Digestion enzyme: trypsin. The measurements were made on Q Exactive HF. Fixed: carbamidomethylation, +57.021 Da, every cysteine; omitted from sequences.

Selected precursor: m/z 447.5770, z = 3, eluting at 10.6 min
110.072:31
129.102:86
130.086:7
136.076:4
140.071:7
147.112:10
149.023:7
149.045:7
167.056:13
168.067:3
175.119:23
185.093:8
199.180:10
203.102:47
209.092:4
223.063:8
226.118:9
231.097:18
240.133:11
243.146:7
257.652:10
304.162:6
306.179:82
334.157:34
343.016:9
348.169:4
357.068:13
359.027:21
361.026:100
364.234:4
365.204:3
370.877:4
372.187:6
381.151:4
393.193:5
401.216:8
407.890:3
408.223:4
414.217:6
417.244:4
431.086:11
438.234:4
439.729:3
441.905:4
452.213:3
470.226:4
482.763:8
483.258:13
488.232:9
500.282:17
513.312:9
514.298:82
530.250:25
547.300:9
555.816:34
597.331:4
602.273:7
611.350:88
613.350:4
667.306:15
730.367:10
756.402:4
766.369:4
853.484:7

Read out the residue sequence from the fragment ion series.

Converting the precursor at m/z 447.5770 (3+) to neutral mass gives 1339.709 Da.

Beginning at water plus a proton (19.018), read the y ions from the C-terminus:
y1 175.119: +156.101 = R
y2 304.162: +129.043 = E
y3 417.244: +113.082 = L/I
y4 514.298: +97.054 = P
y5 611.350: +97.052 = P
y7 853.484: +242.134 = a gap consistent with E + L/I, or K + N
Difference between MH+ and the last y ion: 487.23 = a gap (residues unknown)

The b series goes from the N-terminus, and its starting value is a proton (1.007):
b2 231.097: +230.090 = a gap consistent with E + T, or M + V
b4 488.232: +257.135 = a gap consistent with A + W, or E + K, or R + T
b5 602.273: +114.041 = N
b6 730.367: +128.094 = K

So far the sequence reads {230.090}{257.135}NKPPLER, with masses in place of the unread parts. L is written for L/I.

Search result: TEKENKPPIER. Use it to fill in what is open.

TE weighs 230.090, for the gap of 230.090.
KE weighs 257.138, for the gap of 257.135.
Its calculated mass is 1339.710 Da, and the precursor gives 1339.709.

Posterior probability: 99%
Peak assignments:
- y1, 175.119
- y2, 304.162
- y3, 417.244
- y4, 514.298
- y4^2, 257.652
- y5, 611.350
- y5^2, 306.179
- y7, 853.484
- y9^2, 555.816
- y9^3, 370.877
- b2, 231.097
- b4, 488.232
- b5, 602.273
- b6, 730.367
- b7^2, 414.217
- y8-H2O^2, 482.763
- y8-NH3^2, 483.258
- y9-NH3^2, 547.300
- b4-H2O, 470.226
- a2, 203.102
- p-NH3^3, 441.905
- int. NK, 243.146
- int. KEN, 372.187
- int. KENK, 500.282